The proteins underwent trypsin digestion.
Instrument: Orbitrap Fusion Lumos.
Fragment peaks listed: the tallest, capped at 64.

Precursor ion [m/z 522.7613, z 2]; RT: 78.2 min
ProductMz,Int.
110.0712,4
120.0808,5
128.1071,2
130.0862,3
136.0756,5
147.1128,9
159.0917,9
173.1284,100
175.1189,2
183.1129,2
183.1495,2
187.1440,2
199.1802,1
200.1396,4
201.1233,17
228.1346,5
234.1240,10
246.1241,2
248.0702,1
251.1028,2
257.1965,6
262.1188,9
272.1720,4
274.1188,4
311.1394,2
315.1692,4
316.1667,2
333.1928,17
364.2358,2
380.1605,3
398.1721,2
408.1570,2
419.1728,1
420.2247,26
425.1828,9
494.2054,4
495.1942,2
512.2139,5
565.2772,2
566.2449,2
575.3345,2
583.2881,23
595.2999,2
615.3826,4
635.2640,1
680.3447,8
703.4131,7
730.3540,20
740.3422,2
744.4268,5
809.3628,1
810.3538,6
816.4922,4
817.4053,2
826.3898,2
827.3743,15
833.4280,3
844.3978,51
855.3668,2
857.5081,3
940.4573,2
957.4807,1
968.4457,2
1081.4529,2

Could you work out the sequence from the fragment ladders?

Converting the precursor at m/z 522.7613 (2+) to neutral mass gives 1043.508 Da.

y ladder from the C-terminus, baseline water + proton = 19.018:
y1 147.1128: +128.0950 = K
y2 333.1928: +186.0800 = W
y3 420.2247: +87.0319 = S
y4 583.2881: +163.0634 = Y
y5 730.3540: +147.0659 = F
y6 844.3978: +114.0438 = N
y7 957.4807: +113.0829 = L/I
Mass difference, last y ion to MH+: 87.03 = S

b series, reading in from the N-terminus, initial value a proton (1.007):
b2 201.1233: +200.1160 = a gap, perhaps L/I + S, or T + V
b3 315.1692: +114.0459 = N

SLNFYSWK, calculated mass 1043.508 Da, is the peptide that was matched. Caveat: nothing in these steps tells L from I.

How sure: 99%
Identified fragments: 120.0808 imm. F | 130.0862 y1-NH3 | 136.0756 imm. Y | 147.1128 y1 | 159.0917 imm. W | 173.1284 a2 | 183.1129 b2-H2O | 200.1396 int. LN-CO | 201.1233 b2 | 228.1346 int. LN | 234.1240 int. NF-CO | 246.1241 int. SW-CO | 251.1028 int. YS | 262.1188 int. NF | 274.1188 int. SW | 311.1394 int. FY | 315.1692 b3 | 316.1667 y2-NH3 | 333.1928 y2 | 380.1605 int. FYS-H2O | 398.1721 int. FYS | 420.2247 y3 | 425.1828 int. NFY | 512.2139 int. NFYS | 565.2772 y4-H2O | 583.2881 y4 | 730.3540 y5 | 826.3898 y6-H2O | 827.3743 y6-NH3 | 844.3978 y6 | 940.4573 y7-NH3 | 957.4807 y7